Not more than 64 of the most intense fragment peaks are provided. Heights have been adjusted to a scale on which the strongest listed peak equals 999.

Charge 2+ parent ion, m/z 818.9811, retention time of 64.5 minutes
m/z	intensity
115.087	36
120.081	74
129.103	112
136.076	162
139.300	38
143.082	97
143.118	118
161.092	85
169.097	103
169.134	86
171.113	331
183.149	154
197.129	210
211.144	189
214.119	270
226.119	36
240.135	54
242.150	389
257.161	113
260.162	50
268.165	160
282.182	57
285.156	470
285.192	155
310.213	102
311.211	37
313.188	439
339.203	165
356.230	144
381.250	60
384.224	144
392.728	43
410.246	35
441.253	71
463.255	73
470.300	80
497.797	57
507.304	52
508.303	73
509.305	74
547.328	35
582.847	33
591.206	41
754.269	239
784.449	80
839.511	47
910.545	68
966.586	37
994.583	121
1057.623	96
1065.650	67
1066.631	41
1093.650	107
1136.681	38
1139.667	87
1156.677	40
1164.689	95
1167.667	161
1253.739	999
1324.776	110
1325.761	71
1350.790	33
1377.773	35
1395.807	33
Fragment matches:
y2 161.092
y3 260.162
y5 470.300
y9 839.511
y10 910.545
y11 1057.623
y12 1156.677
y13 1253.739
y14 1324.776
y15 1395.807
b2 171.113
b3 242.150
b4 313.188
b5 384.224
b13 1167.667
y2-H2O 143.082
y12-NH3 1139.667
a2 143.118
a4 285.192
a5 356.230
int AP 169.097
int PV-CO 169.134
int PI-CO 183.149
int PV 197.129
int PI 211.144
int AAA 214.119
int AAP 240.135
int APV 268.165
int API 282.182
int AAAA 285.156
int PIV 310.213
int AAPV 339.203
int APIV 381.250
imm. F 120.081
Interpretation: VAAAAPVFAARAAPIVAA - very strong, 99%
Mods: none | Chemical formula: C76H125N21O19 | Precursor mass error: +1.0 ppm | Bond coverage: 11 of 17 | From protein: Larval cuticle protein A2B (HERILL_LOCUS6310, A0A7R8YT67) | Location: 96-113 | Taxon: Hermetia illucens | Residues the ladder does not order: V1-A2, A10-A13, P14-I15

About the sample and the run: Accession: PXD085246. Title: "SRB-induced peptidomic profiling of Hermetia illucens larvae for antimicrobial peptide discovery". The sample was prepared from Hermetia illucens. The study looks for antimicrobial peptides that black soldier fly larvae make when challenged with the sulfate-reducing bacterium Desulfovibrio vulgaris. Fifth-instar larvae injected with D. vulgaris were compared with untreated control larvae by peptidomics, and upregulated peptides were screened as antimicrobial candidates. Conditions of this sample: material: whole larvae; time: fifth-instar larvae, 24 h after challenge; treatment: untreated control; extract: 8 M urea lysate, ultrafiltration filtrate (peptides). Enzyme field: none; sample not digested. Instrument: Q Exactive HF-X; fragmentation: HCD.